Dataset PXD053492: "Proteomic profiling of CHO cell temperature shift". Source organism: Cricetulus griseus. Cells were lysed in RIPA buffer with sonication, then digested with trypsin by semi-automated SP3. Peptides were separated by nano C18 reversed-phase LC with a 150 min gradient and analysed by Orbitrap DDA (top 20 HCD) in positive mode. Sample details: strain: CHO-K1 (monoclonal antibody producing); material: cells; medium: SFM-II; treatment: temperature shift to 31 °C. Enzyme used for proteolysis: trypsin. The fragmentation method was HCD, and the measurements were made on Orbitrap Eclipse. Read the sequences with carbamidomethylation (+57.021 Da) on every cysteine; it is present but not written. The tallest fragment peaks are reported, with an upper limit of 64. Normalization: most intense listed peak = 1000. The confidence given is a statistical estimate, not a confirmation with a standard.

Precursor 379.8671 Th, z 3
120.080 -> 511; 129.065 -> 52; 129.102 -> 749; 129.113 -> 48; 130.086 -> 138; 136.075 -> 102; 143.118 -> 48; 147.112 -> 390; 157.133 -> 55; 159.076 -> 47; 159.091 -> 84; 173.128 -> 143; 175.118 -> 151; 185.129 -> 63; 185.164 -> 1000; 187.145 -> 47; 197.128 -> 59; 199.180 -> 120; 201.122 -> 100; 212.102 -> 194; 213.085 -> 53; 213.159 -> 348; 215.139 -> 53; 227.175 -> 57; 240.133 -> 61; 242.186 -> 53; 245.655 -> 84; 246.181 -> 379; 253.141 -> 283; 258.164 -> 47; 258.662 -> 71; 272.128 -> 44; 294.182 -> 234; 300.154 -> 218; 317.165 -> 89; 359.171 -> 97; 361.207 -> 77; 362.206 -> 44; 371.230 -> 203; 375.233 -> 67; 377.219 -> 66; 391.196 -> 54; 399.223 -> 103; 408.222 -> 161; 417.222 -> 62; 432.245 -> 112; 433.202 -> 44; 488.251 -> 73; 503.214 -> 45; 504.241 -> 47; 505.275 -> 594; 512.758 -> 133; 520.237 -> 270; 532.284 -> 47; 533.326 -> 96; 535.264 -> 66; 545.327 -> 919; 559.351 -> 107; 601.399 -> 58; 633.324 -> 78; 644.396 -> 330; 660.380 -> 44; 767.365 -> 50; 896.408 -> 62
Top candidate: IKEFDPNFK (confident)
Elemental formula: C54H80N12O15; Calculated mass: 1136.5866 Da; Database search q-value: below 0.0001; Neutral mass: 1136.579 Da
Fragment ions: y1 (147.112), y2 (294.182), y3 (408.222), y4 (505.275), y4²⁺ (253.141), y6 (767.365), y7 (896.408), y8²⁺ (512.758), b2 (242.186), b3 (371.230), b5 (633.324), b5²⁺ (317.165), y1-H2O (129.102), y1-NH3 (130.086), y3-NH3 (391.196), y4-NH3 (488.251), y8-NH3²⁺ (504.241), internal PNF (359.171), internal KEFD (520.237), imm(F) (120.080)
Probable second peptide in the scan: IVIADVK/2 at m/z 379.24, with b2 (213.159), y2 (246.181), y3 (361.207), y4 (432.245), y5 (545.327), y6 (644.396)